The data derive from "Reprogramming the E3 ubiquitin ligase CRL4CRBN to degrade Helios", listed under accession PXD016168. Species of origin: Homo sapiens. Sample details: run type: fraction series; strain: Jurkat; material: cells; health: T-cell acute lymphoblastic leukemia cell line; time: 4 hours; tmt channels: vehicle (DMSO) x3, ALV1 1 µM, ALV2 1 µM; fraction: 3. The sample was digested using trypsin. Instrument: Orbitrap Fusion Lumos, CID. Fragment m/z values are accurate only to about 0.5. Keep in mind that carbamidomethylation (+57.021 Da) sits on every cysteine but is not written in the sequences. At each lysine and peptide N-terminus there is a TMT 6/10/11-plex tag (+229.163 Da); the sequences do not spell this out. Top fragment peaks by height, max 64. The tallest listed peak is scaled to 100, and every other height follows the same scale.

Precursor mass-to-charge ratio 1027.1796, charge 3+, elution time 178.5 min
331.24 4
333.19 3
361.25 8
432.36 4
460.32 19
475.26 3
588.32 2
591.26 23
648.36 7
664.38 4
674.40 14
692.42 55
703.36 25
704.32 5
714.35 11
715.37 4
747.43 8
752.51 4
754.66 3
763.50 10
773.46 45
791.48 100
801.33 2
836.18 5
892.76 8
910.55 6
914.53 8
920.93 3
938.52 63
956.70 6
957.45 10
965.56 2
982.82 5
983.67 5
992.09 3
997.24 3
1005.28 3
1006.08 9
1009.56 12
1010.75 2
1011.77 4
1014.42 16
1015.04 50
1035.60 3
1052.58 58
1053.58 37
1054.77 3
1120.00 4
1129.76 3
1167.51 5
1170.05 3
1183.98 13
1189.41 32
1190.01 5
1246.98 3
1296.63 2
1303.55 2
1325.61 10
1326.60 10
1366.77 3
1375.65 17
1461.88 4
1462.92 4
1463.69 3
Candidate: NMLDGYRPSMLYIEDPLQPGNDVGR - 90%
Modified residues: only the fixed ones
Calculated monoisotopic mass: 3078.5106 Da
Precursor error: +2.1 ppm
Intensity explained: 40%
Backbone bonds with an ion: 9 of 24
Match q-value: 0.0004
From protein: Terminal nucleotidyltransferase 4B (TENT4B, Q8NDF8)
Residues: 348-372
Neutral mass: 3078.517 Da
Ions assigned: 331.24 -> y3 | 475.26 -> b2 | 588.32 -> b3 | 703.36 -> b4 | 704.32 -> b4 isotope | 714.35 -> y7 | 715.37 -> y7 isotope | 836.18 -> b12(2+) | 892.76 -> b13(2+) | 938.52 -> y9-NH3 | 957.45 -> b14(2+) | 1014.42 -> b15(2+) | 1035.60 -> y10-NH3 | 1052.58 -> y10 | 1053.58 -> y10 isotope | 1167.51 -> y11 | 1183.98 -> b18(2+) | 1189.41 -> y21(2+) | 1296.63 -> y12 | 1375.65 -> b22(2+)